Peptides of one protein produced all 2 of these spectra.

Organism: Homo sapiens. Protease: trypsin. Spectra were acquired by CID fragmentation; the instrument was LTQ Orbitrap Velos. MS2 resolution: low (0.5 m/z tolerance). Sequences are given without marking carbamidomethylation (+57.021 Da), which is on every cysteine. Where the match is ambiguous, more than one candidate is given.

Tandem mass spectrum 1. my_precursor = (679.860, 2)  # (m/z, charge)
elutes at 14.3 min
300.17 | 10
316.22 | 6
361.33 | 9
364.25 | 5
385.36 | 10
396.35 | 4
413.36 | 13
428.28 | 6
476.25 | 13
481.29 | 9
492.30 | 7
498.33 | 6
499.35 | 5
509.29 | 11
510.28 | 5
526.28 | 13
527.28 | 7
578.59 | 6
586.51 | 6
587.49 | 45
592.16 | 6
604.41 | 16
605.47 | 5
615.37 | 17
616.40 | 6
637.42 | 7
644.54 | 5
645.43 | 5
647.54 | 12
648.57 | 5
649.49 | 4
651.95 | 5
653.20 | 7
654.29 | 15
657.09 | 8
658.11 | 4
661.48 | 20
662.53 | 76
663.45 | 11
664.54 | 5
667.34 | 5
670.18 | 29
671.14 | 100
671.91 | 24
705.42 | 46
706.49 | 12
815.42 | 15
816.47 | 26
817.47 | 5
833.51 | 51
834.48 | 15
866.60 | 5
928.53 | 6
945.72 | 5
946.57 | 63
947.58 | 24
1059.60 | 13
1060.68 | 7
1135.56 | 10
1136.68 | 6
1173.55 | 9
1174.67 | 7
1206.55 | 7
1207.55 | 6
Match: GQNLLQTQDHAK[Label:13C(6)]
Estimated probability: 99%
Assigned peaks: 300.17 b3; 361.33 y3; 396.35 b4-NH3; 413.36 b4; 476.25 y4; 498.33 a5; 509.29 b5-NH3; 510.28 b5-NH3 iso1; 526.28 b5; 587.49 y10^2; 604.41 y5; 605.47 y5 iso1; 637.42 b6-NH3; 654.29 b6; 671.14 prec-H2O^2; 705.42 y6; 706.49 y6 iso1; 815.42 y7-H2O; 816.47 y7-NH3; 817.47 y7-NH3 iso1; 833.51 y7; 834.48 y7 iso1; 866.60 b8-NH3; 928.53 y8-H2O; 946.57 y8; 947.58 y8 iso1; 1059.60 y9; 1060.68 y9 iso1; 1135.56 b10; 1136.68 b10 iso1; 1173.55 y10; 1174.67 y10 iso1; 1206.55 b11; 1207.55 b11 iso1

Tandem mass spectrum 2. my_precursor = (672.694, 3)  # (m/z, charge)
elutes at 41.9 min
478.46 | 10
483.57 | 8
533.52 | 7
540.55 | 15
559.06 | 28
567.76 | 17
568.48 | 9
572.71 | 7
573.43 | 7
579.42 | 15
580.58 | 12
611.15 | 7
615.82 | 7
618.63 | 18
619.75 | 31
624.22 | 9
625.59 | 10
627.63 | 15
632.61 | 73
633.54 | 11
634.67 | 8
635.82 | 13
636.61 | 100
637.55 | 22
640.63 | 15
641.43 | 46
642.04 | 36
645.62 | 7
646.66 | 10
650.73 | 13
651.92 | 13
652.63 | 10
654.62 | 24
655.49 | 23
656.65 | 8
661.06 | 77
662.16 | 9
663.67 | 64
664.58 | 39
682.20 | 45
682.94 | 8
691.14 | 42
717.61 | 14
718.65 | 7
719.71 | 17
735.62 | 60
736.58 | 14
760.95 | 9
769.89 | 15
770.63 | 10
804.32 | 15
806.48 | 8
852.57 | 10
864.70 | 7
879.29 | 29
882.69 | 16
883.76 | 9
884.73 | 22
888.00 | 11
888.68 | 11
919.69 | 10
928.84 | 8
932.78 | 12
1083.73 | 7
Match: AAVGEEK[Label:13C(6)]DINTFVGTPVEK[Label:13C(6)]
Estimated probability: 99%
Assigned peaks: 478.46 y4; 579.42 y5; 632.61 b12-H2O^2; 636.61 y6; 637.55 y6 iso1; 641.43 b12^2; 663.67 y12^2; 682.20 b13-H2O^2; 691.14 b13^2; 717.61 y7-H2O; 719.71 b14^2; 735.62 y7; 736.58 y7 iso1; 806.48 b8; 864.70 y8-H2O; 882.69 y8; 883.76 y8 iso1; 919.69 b9; 932.78 b18^2

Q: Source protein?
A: Proliferation marker protein Ki-67 (MKI67, P46013).